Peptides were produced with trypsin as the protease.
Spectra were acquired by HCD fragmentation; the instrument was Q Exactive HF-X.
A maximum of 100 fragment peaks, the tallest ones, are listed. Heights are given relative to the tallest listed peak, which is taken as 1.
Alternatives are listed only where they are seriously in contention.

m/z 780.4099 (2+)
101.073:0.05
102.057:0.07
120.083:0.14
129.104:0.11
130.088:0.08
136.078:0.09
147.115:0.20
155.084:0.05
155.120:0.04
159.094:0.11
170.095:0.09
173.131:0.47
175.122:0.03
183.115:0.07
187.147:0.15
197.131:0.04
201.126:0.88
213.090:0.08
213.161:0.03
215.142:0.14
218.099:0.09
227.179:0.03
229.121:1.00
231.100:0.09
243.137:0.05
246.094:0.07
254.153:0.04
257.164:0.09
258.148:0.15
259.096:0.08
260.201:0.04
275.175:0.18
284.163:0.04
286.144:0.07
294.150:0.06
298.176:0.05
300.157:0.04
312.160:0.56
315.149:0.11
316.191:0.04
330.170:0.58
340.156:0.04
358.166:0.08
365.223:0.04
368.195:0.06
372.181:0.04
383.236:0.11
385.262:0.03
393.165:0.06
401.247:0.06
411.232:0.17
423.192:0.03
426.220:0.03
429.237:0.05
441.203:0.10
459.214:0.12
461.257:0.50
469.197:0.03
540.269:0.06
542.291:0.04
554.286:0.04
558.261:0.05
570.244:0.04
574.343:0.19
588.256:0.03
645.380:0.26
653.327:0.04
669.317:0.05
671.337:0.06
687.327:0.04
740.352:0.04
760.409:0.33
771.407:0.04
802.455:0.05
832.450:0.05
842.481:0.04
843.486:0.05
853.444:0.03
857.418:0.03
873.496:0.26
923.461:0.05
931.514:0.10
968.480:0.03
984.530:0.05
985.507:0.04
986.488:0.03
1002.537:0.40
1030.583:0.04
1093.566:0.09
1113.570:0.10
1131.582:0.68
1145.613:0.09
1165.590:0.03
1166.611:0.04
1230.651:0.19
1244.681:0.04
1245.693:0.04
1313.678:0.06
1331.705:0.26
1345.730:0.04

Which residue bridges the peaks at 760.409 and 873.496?
Gap 113.087: leucine or isoleucine (L/I), residue mass 113.084.

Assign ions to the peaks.
  229.121 b2
  201.126 a2
  1131.582 y9
  330.170 b3
  312.160 b3-H2O
  461.257 y3
  1002.537 y8
  760.409 y6
  1331.705 y11
  873.496 y7
  645.380 y5
  147.115 y1
  1230.651 y10
  574.343 y4
  275.175 y2
  411.232 b4-H2O
  258.148 y2-NH3
  459.214 internal-ETVE
  159.094 immonium W
  129.104 y1-H2O
  315.149 internal-WQ
  1113.570 y9-H2O
  231.100 internal-ET
  257.164 y2-H2O
  213.090 internal-ET-H2O
  130.088 y1-NH3
  358.166 internal-VEE
  259.096 internal-EE
  102.057 immonium E
  401.247 a4
  540.269 b5-H2O
  669.317 b6-H2O
  243.137 internal-EL
  984.530 y8-H2O
  429.237 b4
  101.073 immonium Q
  300.157 internal-LDA
  771.407 precursor-H2O++
  687.327 b6
  340.156 internal-VEE-H2O
  985.507 y8-NH3
  372.181 internal-EEL
  986.488 b9

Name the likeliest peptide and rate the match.
VETVEELDALWQK (confident, 99%)
Another precursor seems to contribute: TLTVDVVDQVTELK [z=2] - b2 215.142, y2 260.201, b3 316.191, y7 832.450, y10 1145.613, y11 1244.681, y12 1345.730